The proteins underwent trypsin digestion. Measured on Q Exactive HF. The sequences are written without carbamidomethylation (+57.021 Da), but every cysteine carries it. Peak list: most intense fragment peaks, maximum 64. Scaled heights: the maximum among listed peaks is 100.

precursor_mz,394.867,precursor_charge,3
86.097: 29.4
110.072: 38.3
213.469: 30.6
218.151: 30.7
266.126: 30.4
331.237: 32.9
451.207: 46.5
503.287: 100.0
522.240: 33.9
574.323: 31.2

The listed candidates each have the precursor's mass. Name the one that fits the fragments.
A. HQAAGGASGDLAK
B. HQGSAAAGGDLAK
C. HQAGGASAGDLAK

Choose C, HQAGGASAGDLAK. Matched b and y ions by option: 5 for A, 4 for B and 7 for C.

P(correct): 99%
Annotated peaks:
m/z 503.287: y5
m/z 451.207: b5
m/z 110.072: immonium H
m/z 522.240: b6
m/z 331.237: y3
m/z 574.323: y6
m/z 218.151: y2
m/z 266.126: b2
m/z 86.097: immonium L/I